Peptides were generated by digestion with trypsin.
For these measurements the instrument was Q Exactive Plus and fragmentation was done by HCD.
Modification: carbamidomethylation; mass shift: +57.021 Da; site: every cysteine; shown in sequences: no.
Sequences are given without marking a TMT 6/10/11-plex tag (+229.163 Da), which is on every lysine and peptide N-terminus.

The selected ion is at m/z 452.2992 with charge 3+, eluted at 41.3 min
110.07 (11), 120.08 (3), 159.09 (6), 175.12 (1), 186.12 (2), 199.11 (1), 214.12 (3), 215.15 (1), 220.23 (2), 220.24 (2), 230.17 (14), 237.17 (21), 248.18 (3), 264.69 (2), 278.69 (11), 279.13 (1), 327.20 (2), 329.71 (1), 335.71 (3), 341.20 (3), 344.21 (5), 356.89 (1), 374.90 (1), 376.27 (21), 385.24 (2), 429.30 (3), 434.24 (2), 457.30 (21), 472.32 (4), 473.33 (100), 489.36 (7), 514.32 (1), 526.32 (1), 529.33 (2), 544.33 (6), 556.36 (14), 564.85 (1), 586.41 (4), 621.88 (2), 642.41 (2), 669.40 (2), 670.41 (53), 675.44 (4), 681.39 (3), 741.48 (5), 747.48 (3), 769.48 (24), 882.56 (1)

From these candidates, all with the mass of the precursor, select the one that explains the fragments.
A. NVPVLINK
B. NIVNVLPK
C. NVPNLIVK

Option B, NIVNVLPK. Tally of matched b and y ions: 2 for A, 10 for B and 2 for C.

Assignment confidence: very strong
Labelled peaks:
  473.33 y2
  670.41 b4
  769.48 b5
  237.17 y2^2
  457.30 b2
  376.27 y1
  230.17 tag ion
  556.36 b3
  344.21 b1
  741.48 a5
  586.41 y3
  214.12 VN internal
  429.30 a2
  642.41 a4
  186.12 VN-CO internal
  327.20 IVN internal
  882.56 b6